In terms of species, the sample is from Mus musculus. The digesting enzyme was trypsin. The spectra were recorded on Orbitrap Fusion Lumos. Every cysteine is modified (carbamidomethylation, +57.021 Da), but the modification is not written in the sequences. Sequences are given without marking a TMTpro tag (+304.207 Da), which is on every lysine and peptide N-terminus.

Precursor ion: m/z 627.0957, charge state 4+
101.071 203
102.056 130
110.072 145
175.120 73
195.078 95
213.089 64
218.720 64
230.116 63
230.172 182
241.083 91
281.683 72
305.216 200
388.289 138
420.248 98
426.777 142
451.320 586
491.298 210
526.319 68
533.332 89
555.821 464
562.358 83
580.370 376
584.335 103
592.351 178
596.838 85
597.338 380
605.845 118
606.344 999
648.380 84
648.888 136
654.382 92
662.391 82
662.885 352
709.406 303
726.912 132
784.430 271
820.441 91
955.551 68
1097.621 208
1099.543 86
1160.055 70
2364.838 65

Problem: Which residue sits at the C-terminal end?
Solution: K (lysine).

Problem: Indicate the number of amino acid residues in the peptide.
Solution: 13 residues long.

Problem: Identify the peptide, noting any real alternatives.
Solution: DKEETIQDTQEEK [99%]

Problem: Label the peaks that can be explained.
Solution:
451.320 y1+
580.370 y2+
709.406 y3+
420.248 b1+
426.777 b2++
491.298 b3++
555.821 b4++
606.344 b5++
662.885 b6++
726.912 b7++
784.430 b8++
562.358 y2-H2O+
281.683 y2-H2O++
820.441 y4-NH3+
597.338 b5-H2O++
654.382 b6-NH3++
230.116 internal TQ
101.071 immonium Q
102.056 immonium E
305.216 intact tag

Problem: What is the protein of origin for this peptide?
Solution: Band 4.1-like protein 2 (Epb41l2, O70318), residues 165 to 177.